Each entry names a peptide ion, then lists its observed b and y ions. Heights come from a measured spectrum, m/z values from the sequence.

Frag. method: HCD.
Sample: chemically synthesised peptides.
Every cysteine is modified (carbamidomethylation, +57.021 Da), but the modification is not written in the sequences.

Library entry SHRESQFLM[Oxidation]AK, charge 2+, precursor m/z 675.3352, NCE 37
147.1128 460 y1
218.1499 579 y2
225.0982 230 b2
363.1699 440 b6++
365.1853 230 y3
381.1993 110 b3
436.7041 999 b7++
478.2694 70 y4
485.2391 20 y8++
493.2462 549 b8++
510.2419 70 b4
563.2897 10 y9++
566.7639 140 b9++
597.2739 100 b5
602.2824 20 b10++
625.3378 30 y5
725.3325 500 b6
840.4284 20 y7
872.4009 679 b7
969.4710 40 y8
985.4850 519 b8
1132.5204 50 b9
1203.5575 20 b10

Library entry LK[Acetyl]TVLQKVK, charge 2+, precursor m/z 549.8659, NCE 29
147.1128 160 y1
246.1812 60 y2
284.1969 519 b2
374.2762 70 y3
385.2445 110 b3
476.8131 10 b8++
484.3130 100 b4
493.3239 330 y8++
502.3347 70 y4
597.3970 40 b5
615.4188 150 y5
714.4872 170 y6
725.4556 20 b6
815.5349 999 y7
952.6190 60 b8
985.6404 80 y8

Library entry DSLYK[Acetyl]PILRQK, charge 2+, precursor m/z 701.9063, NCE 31
203.0663 40 b2
316.1503 150 b3
377.7503 20 y6++
431.2725 50 y3
462.8031 70 y7++
479.2137 70 b4
544.3348 80 y8++
600.8768 40 y9++
644.3928 30 y10++
649.3192 30 b5
657.4406 30 y5
754.4934 999 y6
924.5989 250 y7
1087.6622 180 y8
1128.6411 10 b9
1200.7463 10 y9

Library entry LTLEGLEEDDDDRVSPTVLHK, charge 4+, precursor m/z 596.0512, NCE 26
147.1128 50 y1
215.1390 719 b2
261.1571 20 y7+++
284.1717 100 y2
328.2231 40 b3
347.7159 150 y6++
391.2320 40 y7++
397.2558 110 y3
457.2657 130 b4
461.2405 30 y12+++
499.5828 80 y13+++
514.2871 210 b5
518.8167 60 y9++
542.5970 20 y14+++
576.3302 150 y10++
585.6112 60 y15+++
597.3719 60 y5
623.3059 60 y16+++
627.3712 140 b6
633.8437 180 y11++
642.3130 100 y17+++
685.3273 160 y18+++
691.3572 440 y12++
694.4246 250 y6
723.0220 280 y19+++
748.8706 909 y13++
751.3363 40 b13++
756.4138 70 b7
756.7045 70 y20+++
781.4567 80 y7
813.3919 999 y14++
844.3865 20 b15++
877.9132 759 y15++
934.4553 80 y16++
962.9660 629 y17++
1027.4873 230 y18++

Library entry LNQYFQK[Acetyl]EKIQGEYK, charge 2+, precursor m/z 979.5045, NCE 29
147.1128 260 y1
228.1343 420 b2
310.1761 989 y2
356.1928 999 b3
496.2402 809 y4
519.2562 320 b4
624.2988 559 y5
646.8459 50 y10++
666.3246 190 b5
720.3801 320 y11++
737.3828 509 y6
794.3832 150 b6
801.9117 539 y12++
824.9201 50 b13++
865.4778 440 y7
865.9410 589 y13++
906.4518 130 b14++
922.9625 649 y14++
964.4887 150 b7
994.5204 659 y8
1093.5312 140 b8
1164.6259 799 y9
1221.6262 100 b9
1292.6844 569 y10
1334.7103 290 b10
1439.7529 789 y11
1462.7689 270 b11
1602.8163 380 y12
1648.8330 170 b13

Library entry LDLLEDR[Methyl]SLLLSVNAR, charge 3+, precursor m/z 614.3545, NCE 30
175.1190 30 y1
229.1183 280 b2
246.1561 10 y2
342.2024 190 b3
360.1990 80 y3
455.2864 20 b4
459.2674 150 y4
478.7560 30 b8++
535.2980 40 b9++
546.2994 609 y5
571.8538 140 y10++
591.8401 10 b10++
629.3673 260 y11++
659.3835 470 y6
693.8886 809 y12++
741.4323 30 b13++
750.4307 889 y13++
772.4676 270 y7
798.4538 50 b14++
806.9727 999 y14++
864.4861 779 y15++
869.4727 30 b7
885.5516 20 y8
956.5048 130 b8
972.5837 20 y9
1069.5887 230 b9
1182.6729 140 b10

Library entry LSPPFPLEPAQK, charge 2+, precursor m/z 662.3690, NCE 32
147.1128 60 y1
201.1234 50 b2
275.1714 30 y2
391.7240 70 y7++
443.2613 130 y4
465.2582 30 y8++
513.7845 50 y9++
562.3110 999 y10++
572.3038 10 y5
685.3879 10 y6
782.4407 190 y7
929.5091 40 y8
1026.5619 100 y9
1123.6146 30 y10

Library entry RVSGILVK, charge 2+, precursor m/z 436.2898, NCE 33
147.1128 420 y1
246.1812 180 y2
359.2653 30 y3
400.2303 120 b4
513.3143 709 b5
616.4028 10 y6
626.3984 999 b6
725.4669 230 b7